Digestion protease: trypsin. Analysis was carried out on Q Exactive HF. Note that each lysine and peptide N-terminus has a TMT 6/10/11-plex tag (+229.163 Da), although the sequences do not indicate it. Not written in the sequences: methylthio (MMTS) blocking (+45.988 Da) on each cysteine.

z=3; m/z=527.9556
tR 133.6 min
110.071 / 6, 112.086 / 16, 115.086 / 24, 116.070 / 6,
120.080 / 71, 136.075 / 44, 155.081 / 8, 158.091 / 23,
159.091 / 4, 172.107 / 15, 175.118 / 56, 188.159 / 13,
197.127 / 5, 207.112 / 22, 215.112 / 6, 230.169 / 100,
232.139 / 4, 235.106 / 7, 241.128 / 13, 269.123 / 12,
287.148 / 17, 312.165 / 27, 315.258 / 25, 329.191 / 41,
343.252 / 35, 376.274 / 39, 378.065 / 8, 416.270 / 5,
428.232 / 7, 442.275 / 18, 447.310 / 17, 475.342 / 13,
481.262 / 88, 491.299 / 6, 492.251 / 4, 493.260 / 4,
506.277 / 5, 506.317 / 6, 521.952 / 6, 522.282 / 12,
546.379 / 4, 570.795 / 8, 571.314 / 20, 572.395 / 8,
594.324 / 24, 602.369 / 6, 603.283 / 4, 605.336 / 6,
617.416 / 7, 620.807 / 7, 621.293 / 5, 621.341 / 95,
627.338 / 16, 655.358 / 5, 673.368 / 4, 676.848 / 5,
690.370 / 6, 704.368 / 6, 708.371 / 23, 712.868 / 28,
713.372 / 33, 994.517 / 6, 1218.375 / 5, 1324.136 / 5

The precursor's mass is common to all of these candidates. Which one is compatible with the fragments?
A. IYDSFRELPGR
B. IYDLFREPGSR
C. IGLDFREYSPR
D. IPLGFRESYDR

A, which is IYDSFRELPGR. Matched b and y fragment ions: 14 for A, 6 for B, 3 for C and 3 for D.

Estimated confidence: 99%
Explained peaks:
* 112.086 = immonium R-NH3
* 120.080 = immonium F
* 136.075 = immonium Y
* 155.081 = internal PG
* 158.091 = y1-NH3
* 175.118 = y1
* 207.112 = internal SF-CO
* 215.112 = y2-NH3
* 230.169 = tag ion
* 232.139 = y2
* 235.106 = internal SF
* 312.165 = y3-NH3
* 315.258 = a1
* 329.191 = y3
* 343.252 = b1
* 442.275 = y4
* 481.262 = y8^2
* 506.277 = b6^2
* 506.317 = b2
* 521.952 = precursor-H2O^3
* 522.282 = precursor-NH3^3
* 570.795 = b7^2
* 571.314 = y5
* 621.341 = b3
* 627.338 = b8^2
* 704.368 = b10^2
* 708.371 = b4
* 994.517 = b6-NH3